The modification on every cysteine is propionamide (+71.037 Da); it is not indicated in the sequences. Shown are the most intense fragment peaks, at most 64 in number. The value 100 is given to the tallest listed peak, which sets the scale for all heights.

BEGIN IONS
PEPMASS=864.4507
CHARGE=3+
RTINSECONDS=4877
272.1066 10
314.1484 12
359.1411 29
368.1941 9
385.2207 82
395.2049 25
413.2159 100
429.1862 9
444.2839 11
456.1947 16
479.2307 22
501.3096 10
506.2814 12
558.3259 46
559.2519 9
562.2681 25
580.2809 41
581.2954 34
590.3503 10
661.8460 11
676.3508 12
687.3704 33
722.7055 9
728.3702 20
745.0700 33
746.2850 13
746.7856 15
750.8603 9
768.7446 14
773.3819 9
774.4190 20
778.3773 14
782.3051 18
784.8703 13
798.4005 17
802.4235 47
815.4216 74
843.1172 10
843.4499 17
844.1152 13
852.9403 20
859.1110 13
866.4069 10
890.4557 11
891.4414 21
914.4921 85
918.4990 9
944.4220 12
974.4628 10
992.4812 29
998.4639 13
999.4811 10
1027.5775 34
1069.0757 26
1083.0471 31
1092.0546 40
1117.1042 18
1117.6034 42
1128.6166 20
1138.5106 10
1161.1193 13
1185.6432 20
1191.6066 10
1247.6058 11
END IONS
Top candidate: CPSPPM(ox)INLISVGGQHQGVFGLPR
Probability: 60%
Other candidates: another sequence or form 40%
Annotated peaks:
1117.6034,y21²⁺ M+1
745.0700,y21³⁺
359.1411,b3
1117.1042,y21²⁺
843.4499,precursor-CH4SO³⁺ M+1
456.1947,b4
843.1172,precursor-CH4SO³⁺
272.1066,b2

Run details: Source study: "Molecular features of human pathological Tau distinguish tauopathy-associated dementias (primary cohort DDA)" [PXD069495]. The biological source of the sample is Homo sapiens. Proteins were proteolysed with trypsin. The mass spectrometer was timsTOF Pro.